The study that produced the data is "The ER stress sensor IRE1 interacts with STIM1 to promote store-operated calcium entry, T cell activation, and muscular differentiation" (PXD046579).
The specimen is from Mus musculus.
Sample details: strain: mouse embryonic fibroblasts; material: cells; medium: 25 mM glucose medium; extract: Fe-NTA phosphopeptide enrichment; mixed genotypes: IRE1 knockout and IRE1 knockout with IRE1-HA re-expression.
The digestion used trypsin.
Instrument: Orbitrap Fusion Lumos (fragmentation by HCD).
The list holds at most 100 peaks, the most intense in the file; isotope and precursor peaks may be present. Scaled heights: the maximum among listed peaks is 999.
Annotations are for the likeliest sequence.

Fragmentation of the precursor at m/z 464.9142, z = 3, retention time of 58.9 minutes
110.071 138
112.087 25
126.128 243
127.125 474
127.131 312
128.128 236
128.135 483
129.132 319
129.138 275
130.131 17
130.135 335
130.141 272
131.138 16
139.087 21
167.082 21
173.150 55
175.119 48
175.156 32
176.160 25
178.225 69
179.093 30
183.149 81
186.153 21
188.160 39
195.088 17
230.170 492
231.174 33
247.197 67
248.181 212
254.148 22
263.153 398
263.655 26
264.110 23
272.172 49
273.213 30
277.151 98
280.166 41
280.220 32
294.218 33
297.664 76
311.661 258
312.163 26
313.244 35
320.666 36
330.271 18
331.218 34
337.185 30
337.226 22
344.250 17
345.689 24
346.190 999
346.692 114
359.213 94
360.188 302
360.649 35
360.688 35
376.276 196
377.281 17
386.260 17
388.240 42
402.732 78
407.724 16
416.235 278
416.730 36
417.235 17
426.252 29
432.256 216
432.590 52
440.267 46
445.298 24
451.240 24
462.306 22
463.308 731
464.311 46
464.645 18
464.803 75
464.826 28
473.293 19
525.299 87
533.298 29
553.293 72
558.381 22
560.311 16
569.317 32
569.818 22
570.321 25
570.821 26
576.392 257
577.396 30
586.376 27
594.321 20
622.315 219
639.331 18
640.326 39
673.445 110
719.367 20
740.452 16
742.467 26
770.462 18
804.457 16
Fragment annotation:
* 376.276 = y1 +K[TMT6plex]
* 463.308 = y2 +S
* 576.392 = y3 +L
* 673.445 = y4 +P
* 337.226 = y4 2+
* 359.213 = b1 +[TMT6plex]-E
* 416.235 = b2 +G
* 553.293 = b3 +H
* 277.151 = b3 2+
* 360.649 = b4 2+ +S[Phospho]
* 445.298 = y2-H2O
* 558.381 = y3-H2O
* 742.467 = y5-H3PO4
* 440.267 = y6-H3PO4 2+
* 622.315 = b4-H3PO4
* 311.661 = b4-H3PO4 2+
* 719.367 = b5-H3PO4
* 360.188 = b5-H3PO4 2+
* 416.730 = b6-H3PO4 2+
* 331.218 = a1
* 388.240 = a2
* 525.299 = a3
* 432.256 = precursor-H3PO4 3+
* 195.088 = internal GH
* 110.071 = imm H
* 230.170 = intact tag
* 126.128 = reporter
* 127.125 = reporter
* 127.131 = reporter
* 128.128 = reporter
* 128.135 = reporter
* 129.132 = reporter
* 129.138 = reporter
* 130.131 = reporter
* 130.135 = reporter
* 130.141 = reporter
* 131.138 = reporter
* 231.174 = intact tag isotope
* 312.163 = b4-H3PO4 2+ isotope
* 360.688 = b5-H3PO4 2+ isotope
* 377.281 = y1 isotope
* 417.235 = b6-H3PO4 2+ isotope
* 432.590 = precursor-H3PO4 3+ isotope
* 464.311 = y2 isotope
* 577.396 = y3 isotope
Peptide matches:
- [TMT6plex]-EGHS[Phospho]PLSK[TMT6plex] 0.99
Mods: a TMT 6/10/11-plex tag on the N-terminus, phosphorylation on S4 and a TMT 6/10/11-plex tag on K8; Formula: C52[13C]8H100N13[15N]2O20P; Theoretical neutral mass: 1391.7216 Da; Precursor mass error: -0.6 ppm; Intensity explained: 68%; Backbone bonds with an ion: 7 of 7; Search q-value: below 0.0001; Source protein: Proliferation marker protein Ki-67 (Mki67, E9PVX6); Organism: Mus musculus